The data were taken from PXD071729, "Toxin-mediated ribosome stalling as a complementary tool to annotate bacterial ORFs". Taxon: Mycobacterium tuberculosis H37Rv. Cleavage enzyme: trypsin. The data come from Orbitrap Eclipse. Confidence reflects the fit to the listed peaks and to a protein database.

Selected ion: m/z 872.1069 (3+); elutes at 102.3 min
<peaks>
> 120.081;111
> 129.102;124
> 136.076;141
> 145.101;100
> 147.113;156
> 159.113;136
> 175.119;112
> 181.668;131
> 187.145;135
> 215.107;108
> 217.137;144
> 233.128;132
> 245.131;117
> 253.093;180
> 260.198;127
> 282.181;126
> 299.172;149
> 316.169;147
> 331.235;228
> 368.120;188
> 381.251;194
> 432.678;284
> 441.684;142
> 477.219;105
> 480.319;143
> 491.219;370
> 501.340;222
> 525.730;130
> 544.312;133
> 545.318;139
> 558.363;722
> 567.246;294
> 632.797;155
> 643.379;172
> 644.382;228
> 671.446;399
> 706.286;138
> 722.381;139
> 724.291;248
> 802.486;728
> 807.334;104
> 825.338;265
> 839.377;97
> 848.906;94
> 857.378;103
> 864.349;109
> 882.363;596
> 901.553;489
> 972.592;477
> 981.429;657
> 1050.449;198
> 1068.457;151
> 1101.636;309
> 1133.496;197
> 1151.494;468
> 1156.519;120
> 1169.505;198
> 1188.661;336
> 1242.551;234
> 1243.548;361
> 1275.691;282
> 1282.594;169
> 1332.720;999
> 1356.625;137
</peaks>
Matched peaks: 147.113 = y1+ +K, 260.198 = y2+ +L, 331.235 = y3+ +A, 501.340 = y5+ +GL, 558.363 = y6+ +G, 671.446 = y7+ +L, 802.486 = y8+ +M, 901.553 = y9+ +V, 972.592 = y10+ +A, 1101.636 = y11+ +E, 1188.661 = y12+ +S, 1275.691 = y13+ +S, 1332.720 = y14+ +G, 253.093 = b2+ +DH, 368.120 = b3+ +D, 724.291 = b7+, 825.338 = b8+ +T, 882.363 = b9+ +G, 441.684 = b9++, 981.429 = b10+ +V, 491.219 = b10++, 1068.457 = b11+ +S, 1169.505 = b12+ +T, 1282.594 = b13+ +I, 857.378 = b18++, 129.102 = y1-H2O+, 706.286 = b7-H2O+, 807.334 = b8-H2O+, 864.349 = b9-H2O+, 432.678 = b9-H2O++, 1050.449 = b11-H2O+, 525.730 = b11-H2O++, 1151.494 = b12-H2O+, 632.797 = b13-H2O++, 217.137 = internal ML-CO, 245.131 = internal ML, 299.172 = internal GGLA
First choice: DHDPTSATGVSTIGSSEAVMLGGLALK
Certainty: 0.99
Competing matches: -
Bonds covered: 21 of 26
Species: Mycobacterium tuberculosis
Precursor neutral mass: 2613.299 Da
Order taken from the database: D1-H2, P4-A7, G23-L24